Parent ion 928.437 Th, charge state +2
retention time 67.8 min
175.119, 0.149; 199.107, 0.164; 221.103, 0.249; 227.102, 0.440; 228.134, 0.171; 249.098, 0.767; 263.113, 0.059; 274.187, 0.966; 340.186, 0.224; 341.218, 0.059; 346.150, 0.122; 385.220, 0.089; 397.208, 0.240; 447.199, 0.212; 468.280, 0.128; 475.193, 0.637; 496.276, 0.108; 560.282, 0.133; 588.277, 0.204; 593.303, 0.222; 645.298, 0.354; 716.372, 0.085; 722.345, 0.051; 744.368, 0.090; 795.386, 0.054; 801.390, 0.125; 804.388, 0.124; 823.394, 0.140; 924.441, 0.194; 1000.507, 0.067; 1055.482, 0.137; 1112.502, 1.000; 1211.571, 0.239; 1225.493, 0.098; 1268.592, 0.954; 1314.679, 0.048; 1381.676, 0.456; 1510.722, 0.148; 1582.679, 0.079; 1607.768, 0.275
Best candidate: [-17.0265]-QHPELGVGMTTEGFDVR [high]
Calculated mass: 1854.8570 Da | Explained intensity: 93% | Bonds covered: 13 of 16 | Protein: Intraflagellar transport protein 70A (IFT70A, Q86WT1) | Location: 221-237 | Neutral mass: 1854.859 Da | Residues the ladder does not order: Q1-H2, G13-D15
Peak assignments:
175.119,y1+
274.187,y2+
593.303,y5+
722.345,y6+
823.394,y7+
924.441,y8+
1055.482,y9+
1112.502,y10+
1211.571,y11+
1268.592,y12+
1381.676,y13+
1510.722,y14+
1607.768,y15+
804.388,y15++
249.098,b2+
346.150,b3+
475.193,b4+
588.277,b5+
645.298,b6+
744.368,b7+
801.390,b8+
1582.679,b15+
795.386,y15-H2O++
221.103,a2+
447.199,a4+
560.282,a5+
716.372,a7+
199.107,int(PE-CO)
227.102,int(PE)
340.186,int(PEL)
397.208,int(PELG)
496.276,int(PELGV)

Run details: The specimen is from Homo sapiens. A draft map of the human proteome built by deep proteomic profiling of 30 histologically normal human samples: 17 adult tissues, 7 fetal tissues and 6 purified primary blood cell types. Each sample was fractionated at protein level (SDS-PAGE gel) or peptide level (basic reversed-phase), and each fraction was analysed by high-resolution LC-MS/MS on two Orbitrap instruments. The sample: clinical group: histologically normal; time: adult; material: testis; extract: basic reversed-phase peptide fractionation; method: basic reversed-phase fractionation, LTQ Orbitrap Elite; fraction: 08. Proteolysis was carried out with trypsin. How were the ions fragmented? By HCD.